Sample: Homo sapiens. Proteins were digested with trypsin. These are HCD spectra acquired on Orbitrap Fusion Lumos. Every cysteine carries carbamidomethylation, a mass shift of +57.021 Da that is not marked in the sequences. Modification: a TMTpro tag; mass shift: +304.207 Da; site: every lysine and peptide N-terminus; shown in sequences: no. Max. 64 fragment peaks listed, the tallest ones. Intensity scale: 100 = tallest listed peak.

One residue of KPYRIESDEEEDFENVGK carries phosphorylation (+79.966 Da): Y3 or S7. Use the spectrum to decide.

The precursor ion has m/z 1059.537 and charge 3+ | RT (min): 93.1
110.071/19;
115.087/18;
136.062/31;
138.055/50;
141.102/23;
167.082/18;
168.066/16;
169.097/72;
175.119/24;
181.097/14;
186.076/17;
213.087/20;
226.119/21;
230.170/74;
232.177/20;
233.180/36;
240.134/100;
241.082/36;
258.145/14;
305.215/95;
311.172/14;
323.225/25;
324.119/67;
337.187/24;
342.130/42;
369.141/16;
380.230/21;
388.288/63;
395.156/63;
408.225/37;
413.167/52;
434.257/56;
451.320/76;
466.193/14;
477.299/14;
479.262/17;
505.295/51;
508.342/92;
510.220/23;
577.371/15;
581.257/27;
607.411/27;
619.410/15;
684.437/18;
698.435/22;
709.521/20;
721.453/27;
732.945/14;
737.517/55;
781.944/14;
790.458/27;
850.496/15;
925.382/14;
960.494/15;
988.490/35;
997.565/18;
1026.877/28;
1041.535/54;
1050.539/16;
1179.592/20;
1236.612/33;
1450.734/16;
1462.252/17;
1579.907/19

The modification lies on S7, hence KPYRIES(ph)DEEEDFENVGK. The observation of b(4)²⁺ at 577.371 and b(6)²⁺ at 698.435 is consistent with S7 and inconsistent with Y3.

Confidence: 0.99
Assignments:
y(1)	451.320
y(2)	508.342
y(3)	607.411
y(4)	721.453
y(5)	850.496
y(6)	997.565
b(1)	737.517
b(4)²⁺	577.371
b(6)²⁺	698.435
b(7)-H3PO4²⁺	732.945
b(8)-H3PO4	1579.907
b(8)-H3PO4²⁺	790.458
b(12)-H3PO4²⁺	1041.535
b(14)-H3PO4²⁺	1179.592
b(15)-H3PO4²⁺	1236.612
a(1)	709.521
parent-H3PO4³⁺	1026.877
tag ion	305.215